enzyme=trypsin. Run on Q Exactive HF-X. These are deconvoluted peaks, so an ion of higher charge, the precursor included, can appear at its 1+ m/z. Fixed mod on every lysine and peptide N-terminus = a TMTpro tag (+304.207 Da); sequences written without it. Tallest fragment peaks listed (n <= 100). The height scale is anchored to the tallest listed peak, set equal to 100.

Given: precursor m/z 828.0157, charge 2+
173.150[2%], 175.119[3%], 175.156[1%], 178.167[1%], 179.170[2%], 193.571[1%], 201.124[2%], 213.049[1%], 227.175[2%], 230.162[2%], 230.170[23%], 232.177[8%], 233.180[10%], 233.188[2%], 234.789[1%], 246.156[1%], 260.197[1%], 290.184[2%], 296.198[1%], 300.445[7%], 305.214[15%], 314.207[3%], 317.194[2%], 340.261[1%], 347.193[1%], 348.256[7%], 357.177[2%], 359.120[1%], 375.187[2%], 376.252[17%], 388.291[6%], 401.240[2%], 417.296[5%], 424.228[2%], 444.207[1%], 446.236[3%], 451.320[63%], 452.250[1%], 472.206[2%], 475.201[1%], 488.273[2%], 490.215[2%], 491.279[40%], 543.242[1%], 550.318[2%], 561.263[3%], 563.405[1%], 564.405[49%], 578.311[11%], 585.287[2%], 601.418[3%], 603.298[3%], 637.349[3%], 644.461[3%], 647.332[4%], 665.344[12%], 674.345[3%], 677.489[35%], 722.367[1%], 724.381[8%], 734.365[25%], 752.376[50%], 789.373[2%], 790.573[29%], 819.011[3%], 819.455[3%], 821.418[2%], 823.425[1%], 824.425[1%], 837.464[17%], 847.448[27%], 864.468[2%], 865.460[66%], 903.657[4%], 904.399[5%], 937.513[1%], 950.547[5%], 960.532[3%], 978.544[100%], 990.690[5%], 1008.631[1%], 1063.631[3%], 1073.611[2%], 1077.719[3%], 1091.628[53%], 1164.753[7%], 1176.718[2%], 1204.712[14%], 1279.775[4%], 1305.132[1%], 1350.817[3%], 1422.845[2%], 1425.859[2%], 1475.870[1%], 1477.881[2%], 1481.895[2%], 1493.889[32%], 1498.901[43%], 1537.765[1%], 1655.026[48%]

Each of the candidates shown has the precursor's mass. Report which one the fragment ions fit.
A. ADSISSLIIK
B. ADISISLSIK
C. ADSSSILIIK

C, which is ADSSSILIIK. Tally of matched b and y ions: 14 for A, 8 for B and 18 for C.

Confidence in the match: secure
Peaks accounted for: 451.320 y(1) +K | 564.405 y(2) +I | 677.489 y(3) +I | 790.573 y(4) +L | 903.657 y(5) +I | 990.690 y(6) +S | 1077.719 y(7) +S | 1164.753 y(8) +S | 1279.775 y(9) +D | 376.252 b(1) +A | 491.279 b(2) +D | 578.311 b(3) +S | 665.344 b(4) +S | 752.376 b(5) +S | 865.460 b(6) +I | 978.544 b(7) +L | 1091.628 b(8) +I | 1204.712 b(9) +I | 647.332 b(4)-H2O | 734.365 b(5)-H2O | 847.448 b(6)-H2O | 960.532 b(7)-H2O | 1073.611 b(8)-H2O | 348.256 a(1) | 550.318 a(3) | 637.349 a(4) | 724.381 a(5) | 837.464 a(6) | 950.547 a(7) | 1063.631 a(8) | 1176.718 a(9) | 819.011 precursor-H2O^2 | 1655.026 precursor | 201.124 int SI | 227.175 int IL | 296.198 int SIL-H2O | 314.207 int SIL | 340.261 int ILI | 375.187 int SSSI | 401.240 int SSIL | 305.214 cleaved tag